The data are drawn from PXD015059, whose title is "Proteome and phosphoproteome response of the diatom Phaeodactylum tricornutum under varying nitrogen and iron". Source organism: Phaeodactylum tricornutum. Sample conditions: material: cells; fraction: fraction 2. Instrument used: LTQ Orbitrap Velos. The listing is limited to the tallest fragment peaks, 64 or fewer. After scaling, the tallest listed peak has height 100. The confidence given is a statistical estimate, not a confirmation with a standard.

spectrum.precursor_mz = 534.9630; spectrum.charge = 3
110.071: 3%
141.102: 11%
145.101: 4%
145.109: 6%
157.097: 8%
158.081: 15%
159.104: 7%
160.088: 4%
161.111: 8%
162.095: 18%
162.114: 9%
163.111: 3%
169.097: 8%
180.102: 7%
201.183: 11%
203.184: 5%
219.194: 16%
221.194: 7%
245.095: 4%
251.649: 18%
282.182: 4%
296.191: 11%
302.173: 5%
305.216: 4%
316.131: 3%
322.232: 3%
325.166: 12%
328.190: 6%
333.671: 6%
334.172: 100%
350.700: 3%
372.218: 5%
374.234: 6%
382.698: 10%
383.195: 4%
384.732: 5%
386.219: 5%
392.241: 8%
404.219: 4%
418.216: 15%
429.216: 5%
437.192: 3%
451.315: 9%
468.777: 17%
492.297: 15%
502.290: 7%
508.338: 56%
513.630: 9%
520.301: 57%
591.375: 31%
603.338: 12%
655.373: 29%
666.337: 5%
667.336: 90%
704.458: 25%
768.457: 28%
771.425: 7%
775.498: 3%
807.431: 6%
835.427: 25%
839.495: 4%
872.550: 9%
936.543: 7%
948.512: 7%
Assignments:
| m/z | ion |
|---|---|
| 451.315 | y1 +K[iTRAQ8plex] |
| 508.338 | y2 +G |
| 655.373 | y3 +M[Oxidation] |
| 328.190 | y3²⁺ |
| 768.457 | y4 +L |
| 384.732 | y4²⁺ |
| 839.495 | y5 +A |
| 936.543 | y6 +P |
| 468.777 | y6²⁺ |
| 392.241 | b1 +[iTRAQ8plex]-S |
| 520.301 | b2 +Q |
| 667.336 | b3 +M[Oxidation] |
| 835.427 | b5 +PA |
| 948.512 | b6 +L |
| 591.375 | y3-CH4SO |
| 296.191 | y3-CH4SO²⁺ |
| 704.458 | y4-CH4SO |
| 775.498 | y5-CH4SO |
| 872.550 | y6-CH4SO |
| 502.290 | b2-H2O |
| 603.338 | b3-CH4SO |
| 771.425 | b5-CH4SO |
| 807.431 | a5 |
| 513.630 | prec-CH4SO³⁺ |
| 141.102 | int. PA-CO |
| 169.097 | int. PA |
| 245.095 | int. M[Oxidation]P |
| 282.182 | int. PAL |
| 316.131 | int. M[Oxidation]PA |
| 429.216 | int. M[Oxidation]PAL |
| 305.216 | whole tag |
Ranked matches:
  [iTRAQ8plex]-SQM[Oxidation]PALM[Oxidation]GK[iTRAQ8plex], probability 99%
Modifications: an iTRAQ 8-plex tag on the N-terminus, oxidation on M3, oxidation on M7 and an iTRAQ 8-plex tag on K9
Calculated monoisotopic mass: 1601.8731 Da
Explained intensity: 59%